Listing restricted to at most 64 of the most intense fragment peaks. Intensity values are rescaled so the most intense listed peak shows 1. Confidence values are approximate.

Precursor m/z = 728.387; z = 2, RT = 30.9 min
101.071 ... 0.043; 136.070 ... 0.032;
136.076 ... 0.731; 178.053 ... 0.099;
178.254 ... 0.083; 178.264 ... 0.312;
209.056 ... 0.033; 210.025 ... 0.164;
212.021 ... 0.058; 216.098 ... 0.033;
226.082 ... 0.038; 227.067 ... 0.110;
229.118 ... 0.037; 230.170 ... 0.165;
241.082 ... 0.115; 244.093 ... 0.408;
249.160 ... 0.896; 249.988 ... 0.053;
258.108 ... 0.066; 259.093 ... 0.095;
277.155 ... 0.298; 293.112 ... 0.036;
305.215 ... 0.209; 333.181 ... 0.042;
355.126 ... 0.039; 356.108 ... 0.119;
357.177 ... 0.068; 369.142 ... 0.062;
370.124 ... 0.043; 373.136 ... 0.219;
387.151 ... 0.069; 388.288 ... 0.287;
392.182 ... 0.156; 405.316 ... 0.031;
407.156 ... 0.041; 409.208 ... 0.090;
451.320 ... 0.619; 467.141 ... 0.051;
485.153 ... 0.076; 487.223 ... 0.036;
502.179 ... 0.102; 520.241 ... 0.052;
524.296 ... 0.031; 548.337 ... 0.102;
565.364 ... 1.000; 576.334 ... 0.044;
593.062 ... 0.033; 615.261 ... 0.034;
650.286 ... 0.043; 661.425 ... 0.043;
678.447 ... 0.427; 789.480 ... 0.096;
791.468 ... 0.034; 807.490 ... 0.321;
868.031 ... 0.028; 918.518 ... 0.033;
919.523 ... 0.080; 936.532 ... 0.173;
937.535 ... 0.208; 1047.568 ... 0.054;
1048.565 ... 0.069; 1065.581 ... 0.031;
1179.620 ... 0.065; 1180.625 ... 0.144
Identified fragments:
* 451.320 = y1
* 565.364 = y2
* 678.447 = y3
* 807.490 = y4
* 936.532 = y5
* 1179.620 = y7
* 277.155 = b2
* 392.182 = b3
* 520.241 = b4
* 548.337 = y2-NH3
* 661.425 = y3-NH3
* 789.480 = y4-H2O
* 918.518 = y5-H2O
* 1047.568 = y6-NH3
* 249.160 = a2
* 216.098 = int. DQ-CO
* 229.118 = int. ID
* 241.082 = int. EE-H2O
* 244.093 = int. DQ
* 258.108 = int. QE
* 259.093 = int. EE
* 355.126 = int. DQE-H2O
* 357.177 = int. IDQ
* 369.142 = int. QEE-H2O
* 373.136 = int. DQE
* 387.151 = int. QEE
* 502.179 = int. DQEE
* 101.071 = Imm-Q
* 136.076 = Imm-Y
* 305.215 = cleaved tag
* 1048.565 = y6-NH3 isotope
Rank 1: YIDQEELNK(tmtpro)
ID confidence: 99%
Theoretical neutral mass: 1454.7578 Da
Bond coverage: 7 of 8
Precursor neutral mass: 1454.759 Da
Order not fixed by the main ion series: Y1-I2

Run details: The sample was prepared from Mus musculus. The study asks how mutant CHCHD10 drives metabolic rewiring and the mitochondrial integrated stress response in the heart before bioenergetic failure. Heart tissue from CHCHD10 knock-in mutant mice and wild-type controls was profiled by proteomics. Experimental condition: material: heart. Proteins were cut into peptides with trypsin. Peptides were fragmented with HCD and the spectra were recorded on Orbitrap Fusion Lumos.